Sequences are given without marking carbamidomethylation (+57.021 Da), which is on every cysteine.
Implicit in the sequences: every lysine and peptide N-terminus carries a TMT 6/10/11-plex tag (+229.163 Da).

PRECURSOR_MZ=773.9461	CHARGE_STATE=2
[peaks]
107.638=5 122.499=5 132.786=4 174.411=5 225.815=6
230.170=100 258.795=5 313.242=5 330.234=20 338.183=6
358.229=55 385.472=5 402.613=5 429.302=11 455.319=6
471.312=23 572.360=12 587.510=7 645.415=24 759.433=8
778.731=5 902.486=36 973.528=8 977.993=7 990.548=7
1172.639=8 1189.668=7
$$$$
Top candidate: QLTSQDAKPT - confident, 98%
Molecular formula: C61[13C]8H117N15[15N]2O22 | Precursor error: +0.5 ppm | Matched intensity: 78% | Bonds covered: 5 of 9 | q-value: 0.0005 | Order not shown by the fragments: S4-D6, K8-T10
Peak assignments: 230.170 -> tag ion, 330.234 -> a1, 358.229 -> b1, 429.302 -> internal AK, 455.319 -> internal KP, 471.312 -> b2, 572.360 -> b3, 645.415 -> y4, 902.486 -> b6, 973.528 -> b7, 1172.639 -> y9-NH3, 1189.668 -> y9

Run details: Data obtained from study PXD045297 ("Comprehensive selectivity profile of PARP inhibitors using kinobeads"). In terms of species, the sample is from Homo sapiens. Lysate mix (HEK293, K-562, placenta, HepG2) incubated with kinobeads and inhibitor dose series (30 uM start, 5-fold dilution); TMT labelled, no offline fractionation, Orbitrap LC-MS/MS. Sample details: material: lysate mix of HEK293, K-562, HepG2 cells and placenta; method: kinobeads pull-down, TMT labelled. Peptides were generated by digestion with trypsin.